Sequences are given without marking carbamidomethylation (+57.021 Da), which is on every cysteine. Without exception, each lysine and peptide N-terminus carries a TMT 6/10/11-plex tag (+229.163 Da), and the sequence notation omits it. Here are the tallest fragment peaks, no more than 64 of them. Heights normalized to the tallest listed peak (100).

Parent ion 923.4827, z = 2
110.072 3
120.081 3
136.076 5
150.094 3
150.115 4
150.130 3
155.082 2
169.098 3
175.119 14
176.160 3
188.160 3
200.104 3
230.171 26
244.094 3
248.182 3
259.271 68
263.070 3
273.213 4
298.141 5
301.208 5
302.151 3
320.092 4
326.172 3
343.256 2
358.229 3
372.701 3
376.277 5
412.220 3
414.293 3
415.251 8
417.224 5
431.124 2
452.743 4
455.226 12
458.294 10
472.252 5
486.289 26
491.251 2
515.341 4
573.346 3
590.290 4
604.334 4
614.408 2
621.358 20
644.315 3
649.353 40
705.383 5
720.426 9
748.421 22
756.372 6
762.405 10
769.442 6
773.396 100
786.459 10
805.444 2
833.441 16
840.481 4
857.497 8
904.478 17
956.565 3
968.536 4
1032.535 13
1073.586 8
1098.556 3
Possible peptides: {"AGGAYVPIDPGFPAER": "90%"}
Theoretical neutral mass: 1844.9624 Da; Precursor error: -6.2 ppm; Protein's organism: Bacillus subtilis; Neutral mass: 1844.951 Da; Residues whose order the peaks leave open: P7-D9, P10-F12, P13-E15
Peaks accounted for: 120.081 F immonium, 136.076 Y immonium, 155.082 internal PG, 169.098 internal PA, 175.119 y1, 230.171 intact tag, 273.213 a1, 298.141 internal PAE, 301.208 b1, 302.151 internal PGF, 326.172 internal PID, 358.229 b2, 415.251 b3, 455.226 y4-17, 458.294 a4, 472.252 y4, 486.289 b4, 621.358 a5, 649.353 b5, 720.426 a6, 748.421 b6, 756.372 y7-17, 773.396 y7, 1073.586 b9, 1098.556 y10

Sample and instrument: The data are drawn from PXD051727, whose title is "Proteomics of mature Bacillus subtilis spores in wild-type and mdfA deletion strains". Organism: Bacillus subtilis PY79. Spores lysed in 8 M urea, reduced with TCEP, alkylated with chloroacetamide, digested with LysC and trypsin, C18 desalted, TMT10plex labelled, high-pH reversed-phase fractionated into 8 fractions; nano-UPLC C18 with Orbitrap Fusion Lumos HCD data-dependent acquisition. Recorded for this sample: strain: PY79; material: mature spores; extract: high pH reversed-phase peptide fraction; fraction: 3. Protease: trypsin.